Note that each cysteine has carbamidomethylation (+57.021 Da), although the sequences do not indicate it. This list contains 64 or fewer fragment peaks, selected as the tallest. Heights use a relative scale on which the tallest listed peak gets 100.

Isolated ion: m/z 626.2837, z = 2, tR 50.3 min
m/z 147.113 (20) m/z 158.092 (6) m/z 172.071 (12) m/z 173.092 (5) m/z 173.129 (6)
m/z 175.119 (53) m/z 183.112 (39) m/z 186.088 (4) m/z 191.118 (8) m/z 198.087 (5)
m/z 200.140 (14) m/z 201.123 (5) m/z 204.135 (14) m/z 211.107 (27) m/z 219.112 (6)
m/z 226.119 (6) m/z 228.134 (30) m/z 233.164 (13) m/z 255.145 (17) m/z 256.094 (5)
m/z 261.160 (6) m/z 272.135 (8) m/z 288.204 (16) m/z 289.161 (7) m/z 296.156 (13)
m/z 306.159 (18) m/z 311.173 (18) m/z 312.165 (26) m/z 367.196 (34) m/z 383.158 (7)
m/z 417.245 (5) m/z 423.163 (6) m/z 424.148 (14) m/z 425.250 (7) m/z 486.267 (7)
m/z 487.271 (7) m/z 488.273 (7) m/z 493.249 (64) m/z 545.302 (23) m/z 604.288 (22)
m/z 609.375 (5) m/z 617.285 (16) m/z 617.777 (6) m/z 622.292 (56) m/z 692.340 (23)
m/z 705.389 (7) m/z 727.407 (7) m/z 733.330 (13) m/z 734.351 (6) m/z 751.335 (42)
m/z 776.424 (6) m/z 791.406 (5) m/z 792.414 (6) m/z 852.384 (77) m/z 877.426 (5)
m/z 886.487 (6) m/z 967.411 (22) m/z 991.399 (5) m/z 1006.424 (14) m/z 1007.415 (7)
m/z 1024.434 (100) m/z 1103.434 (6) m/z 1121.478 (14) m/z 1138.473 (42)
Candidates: {"LNGDTEEGFNR": "confident"}
Mods: none | Formula: C51H78N16O21 | Monoisotopic mass: 1250.5527 Da | Error: +0.1 ppm | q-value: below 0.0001 | Protein's organism: Homo sapiens | Observed mass: 1250.553 Da | Residues the ladder does not order: G8-F9
Interpreted peaks: [(158.092, "y1-NH3"), (172.071, "int NG"), (175.119, "y1"), (200.140, "a2"), (211.107, "b2-NH3"), (228.134, "b2"), (272.135, "y2-NH3"), (289.161, "y2"), (383.158, "b4-NH3"), (493.249, "y4"), (604.288, "y5-H2O"), (622.292, "y5"), (733.330, "y6-H2O"), (751.335, "y6"), (852.384, "y7"), (967.411, "y8"), (1006.424, "y9-H2O"), (1024.434, "y9"), (1138.473, "y10")]

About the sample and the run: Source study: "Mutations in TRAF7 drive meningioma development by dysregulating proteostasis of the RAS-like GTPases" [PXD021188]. This sample is of Homo sapiens origin. Tryptic digests of meningeal cells; about 3 µg peptides on an Ultimate 3000 RSLCnano with in-house C18 column and 140 min gradient, coupled to a Q Exactive HF; data-dependent top-16 acquisition, positive mode, HCD. Experimental condition: material: primary meningeal cells; extract: tryptic digest, total proteome. Protein digestion was performed with trypsin. Acquisition was done on Q Exactive HF.